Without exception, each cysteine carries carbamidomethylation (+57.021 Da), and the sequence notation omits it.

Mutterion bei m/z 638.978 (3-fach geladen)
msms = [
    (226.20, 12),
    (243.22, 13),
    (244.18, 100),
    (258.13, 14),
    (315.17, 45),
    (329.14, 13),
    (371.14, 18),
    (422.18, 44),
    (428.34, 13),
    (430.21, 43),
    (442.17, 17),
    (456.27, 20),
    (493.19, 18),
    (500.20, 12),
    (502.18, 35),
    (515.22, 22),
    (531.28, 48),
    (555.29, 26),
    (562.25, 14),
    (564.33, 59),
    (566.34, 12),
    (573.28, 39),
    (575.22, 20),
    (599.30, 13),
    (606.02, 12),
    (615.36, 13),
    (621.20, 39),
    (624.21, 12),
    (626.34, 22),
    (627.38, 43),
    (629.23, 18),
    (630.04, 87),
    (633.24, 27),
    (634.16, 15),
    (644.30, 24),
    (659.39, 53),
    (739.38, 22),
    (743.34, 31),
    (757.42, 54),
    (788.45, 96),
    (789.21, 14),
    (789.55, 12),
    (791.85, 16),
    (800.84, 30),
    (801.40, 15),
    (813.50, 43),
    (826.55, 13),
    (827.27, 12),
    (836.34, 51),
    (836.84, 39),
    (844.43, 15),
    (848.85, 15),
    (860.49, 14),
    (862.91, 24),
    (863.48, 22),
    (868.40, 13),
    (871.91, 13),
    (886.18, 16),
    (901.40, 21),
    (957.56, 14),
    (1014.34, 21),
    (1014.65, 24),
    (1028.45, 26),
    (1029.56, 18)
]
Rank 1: TAEAEAALEQLEQTDAPK
Confidence in the match: confident
Mods: none | Molecular formula: C80H131N21O33 | Monoisotopic mass: 1913.9218 Da | Intensity explained: 51% | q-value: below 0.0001
Peak assignments: 244.18 y2, 315.17 y3, 430.21 y4, 531.28 y5, 659.39 y6, 788.45 y7, 901.40 y8, 515.22 y9^2, 871.91 y16^2, 502.18 b5, 573.28 b6, 644.30 b7, 757.42 b8, 564.33 b11^2, 743.34 b14^2, 800.84 b15^2, 836.34 b16^2, 226.20 y2-H2O, 739.38 b8-H2O, 868.40 b9-H2O, 791.85 b15-H2O^2, 555.29 b6-H2O or b11-H2O^2, 633.24 precursor-H2O^3

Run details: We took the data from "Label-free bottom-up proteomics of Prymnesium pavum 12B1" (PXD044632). The analysed material came from Prymnesium parvum. Sample conditions: strain: 12B1; material: lyophilized cell pellet; extract: tryptic peptides (urea/SDS lysate). Proteolysis was carried out with trypsin. Measured on Orbitrap Fusion (CID). Fragments were measured at unit resolution, so match them within 0.5 m/z.